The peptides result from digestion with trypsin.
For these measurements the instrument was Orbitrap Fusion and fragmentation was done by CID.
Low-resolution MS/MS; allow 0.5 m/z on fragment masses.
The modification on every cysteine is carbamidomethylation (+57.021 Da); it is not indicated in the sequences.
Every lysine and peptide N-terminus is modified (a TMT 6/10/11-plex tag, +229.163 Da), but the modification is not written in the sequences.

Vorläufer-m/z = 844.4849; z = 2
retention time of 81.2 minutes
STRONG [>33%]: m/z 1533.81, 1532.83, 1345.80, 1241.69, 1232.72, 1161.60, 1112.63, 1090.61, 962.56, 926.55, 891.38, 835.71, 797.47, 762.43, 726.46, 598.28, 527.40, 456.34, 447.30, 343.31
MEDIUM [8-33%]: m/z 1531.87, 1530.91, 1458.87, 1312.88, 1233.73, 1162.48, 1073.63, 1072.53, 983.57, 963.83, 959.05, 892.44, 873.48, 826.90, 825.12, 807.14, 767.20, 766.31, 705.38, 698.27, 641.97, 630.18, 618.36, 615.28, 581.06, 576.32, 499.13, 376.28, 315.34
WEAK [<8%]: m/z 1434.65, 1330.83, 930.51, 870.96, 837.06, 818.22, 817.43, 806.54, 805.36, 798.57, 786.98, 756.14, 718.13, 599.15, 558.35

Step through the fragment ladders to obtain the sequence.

The precursor ion (m/z 844.4849, charge 2+) has a neutral mass of 1686.955 Da.

y ladder as read from the C-terminus, with water plus a proton (19.018) as the base:
y1 376.28: +357.26 = K(+229.16)
y2 447.30: +71.02 = A
y3 576.32: +129.02 = E
y4 705.38: +129.06 = E
y5 762.43: +57.05 = G
y6 891.38: +128.95 = E
y7 962.56: +71.18 = A
y8 1090.61: +128.05 = Q
y9 1161.60: +70.99 = A
y10 1232.72: +71.12 = A
y11 1345.80: +113.08 = L/I
Step from the last y ion to MH+: 342.16 = L/I with the terminal +229.16

b series, N-terminal residue first, counted from a proton (1.007):
b1 343.31: +342.30 = L/I with the terminal +229.16
b2 456.34: +113.03 = L/I
b3 527.40: +71.06 = A
b4 598.28: +70.88 = A
b5 726.46: +128.18 = Q
b6 797.47: +71.01 = A
b7 926.55: +129.08 = E
b8 983.57: +57.02 = G
b9 1112.63: +129.06 = E
b10 1241.69: +129.06 = E
Last b -> MH+ - H2O (whole peptide): 428.26 = maybe A + K(+229.16); order not shown

The sequence assigned to this spectrum is LLAAQAEGEEAK, and its computed mass is 1686.956 Da. Caveat: nothing in these steps tells L from I.

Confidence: 0.99
What each peak is: 376.28 is y1, 447.30 is y2, 576.32 is y3, 705.38 is y4, 762.43 is y5, 891.38 is y6, 962.56 is y7, 1090.61 is y8, 1161.60 is y9, 1232.72 is y10, 1345.80 is y11, 343.31 is b1, 456.34 is b2, 527.40 is b3, 598.28 is b4, 726.46 is b5, 797.47 is b6, 926.55 is b7, 983.57 is b8, 1112.63 is b9, 1241.69 is b10, 558.35 is y3-H2O, 873.48 is y6-H2O, 1072.53 is y8-H2O, 1073.63 is y8-NH3, 315.34 is a1, 835.71 is precursor-H2O 2+, 599.15 is b4 isotope, 798.57 is b6 isotope, 892.44 is y6 isotope, 1162.48 is y9 isotope, 1233.73 is y10 isotope